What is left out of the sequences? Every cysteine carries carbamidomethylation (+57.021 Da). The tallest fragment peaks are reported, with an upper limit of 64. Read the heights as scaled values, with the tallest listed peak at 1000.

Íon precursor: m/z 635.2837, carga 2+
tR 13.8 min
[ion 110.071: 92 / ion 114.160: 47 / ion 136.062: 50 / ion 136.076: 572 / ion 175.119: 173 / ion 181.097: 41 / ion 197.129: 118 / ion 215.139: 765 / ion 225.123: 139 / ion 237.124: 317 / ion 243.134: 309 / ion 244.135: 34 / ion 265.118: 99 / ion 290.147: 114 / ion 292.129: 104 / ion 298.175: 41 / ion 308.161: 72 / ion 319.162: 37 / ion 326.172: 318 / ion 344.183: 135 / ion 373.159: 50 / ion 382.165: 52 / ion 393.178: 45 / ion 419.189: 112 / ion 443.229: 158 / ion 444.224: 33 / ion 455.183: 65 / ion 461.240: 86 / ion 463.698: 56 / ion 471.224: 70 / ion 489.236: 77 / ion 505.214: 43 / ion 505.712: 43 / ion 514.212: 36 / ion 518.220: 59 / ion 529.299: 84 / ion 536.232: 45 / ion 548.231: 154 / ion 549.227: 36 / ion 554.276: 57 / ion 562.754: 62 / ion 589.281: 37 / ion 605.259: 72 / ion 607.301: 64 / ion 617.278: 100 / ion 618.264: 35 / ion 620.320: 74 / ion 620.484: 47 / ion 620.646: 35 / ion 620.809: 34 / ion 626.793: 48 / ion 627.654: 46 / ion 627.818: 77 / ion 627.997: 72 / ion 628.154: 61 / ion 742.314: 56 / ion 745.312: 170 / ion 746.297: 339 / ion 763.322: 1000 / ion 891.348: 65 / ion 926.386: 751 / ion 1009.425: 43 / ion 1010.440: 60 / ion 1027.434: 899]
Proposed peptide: ELTYQSEEDR (0.99)
Modified residues: none; Calculated mass: 1268.5521 Da; Precursor mass error: +0.6 ppm; Share of listed intensity explained: 76%; Source protein: Myosin-3 (Myh3, P13541); Residues: 1850-1859; Taxon: Mus musculus; Residues whose order the peaks leave open: E1-L2, Q5-S6
Fragment matches:
[ion 110.071: 92 unassigned / ion 114.160: 47 unassigned / ion 136.062: 50 unassigned / ion 136.076: 572 Imm-Y / ion 175.119: 173 y1+ / ion 181.097: 41 unassigned / ion 197.129: 118 unassigned / ion 215.139: 765 a2+ / ion 225.123: 139 b2-H2O+ / ion 237.124: 317 internal-TY-CO / ion 243.134: 309 b2+ / ion 244.135: 34 unassigned / ion 265.118: 99 internal-TY / ion 290.147: 114 y2+ / ion 292.129: 104 internal-YQ / ion 298.175: 41 unassigned / ion 308.161: 72 unassigned / ion 319.162: 37 unassigned / ion 326.172: 318 b3-H2O+ / ion 344.183: 135 b3+ / ion 373.159: 50 y6-H2O++ / ion 382.165: 52 y6++ / ion 393.178: 45 internal-TYQ / ion 419.189: 112 y3+ / ion 443.229: 158 unassigned / ion 444.224: 33 unassigned / ion 455.183: 65 y7-NH3++ / ion 461.240: 86 unassigned / ion 463.698: 56 y7++ / ion 471.224: 70 unassigned / ion 489.236: 77 b4-H2O+ / ion 505.214: 43 y8-H2O++ / ion 505.712: 43 y8-NH3++ / ion 514.212: 36 unassigned / ion 518.220: 59 unassigned / ion 529.299: 84 unassigned / ion 536.232: 45 unassigned / ion 548.231: 154 y4+ / ion 549.227: 36 unassigned / ion 554.276: 57 unassigned / ion 562.754: 62 unassigned / ion 589.281: 37 unassigned / ion 605.259: 72 unassigned / ion 607.301: 64 unassigned / ion 617.278: 100 unassigned / ion 618.264: 35 unassigned / ion 620.320: 74 unassigned / ion 620.484: 47 unassigned / ion 620.646: 35 unassigned / ion 620.809: 34 unassigned / ion 626.793: 48 unassigned / ion 627.654: 46 unassigned / ion 627.818: 77 unassigned / ion 627.997: 72 unassigned / ion 628.154: 61 unassigned / ion 742.314: 56 unassigned / ion 745.312: 170 y6-H2O+ / ion 746.297: 339 y6-NH3+ / ion 763.322: 1000 y6+ / ion 891.348: 65 unassigned / ion 926.386: 751 y7+ / ion 1009.425: 43 y8-H2O+ / ion 1010.440: 60 unassigned / ion 1027.434: 899 y8+]

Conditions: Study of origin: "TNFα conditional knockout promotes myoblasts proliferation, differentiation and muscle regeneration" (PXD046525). The sample derives from Mus musculus. Sample details: material: primary myoblasts; genotype: floxed control (Tnf flox); time: 2 days differentiation; extract: nuclear protein fraction. Cleavage enzyme: trypsin. Fragmentation: HCD; instrument: Orbitrap Exploris 480.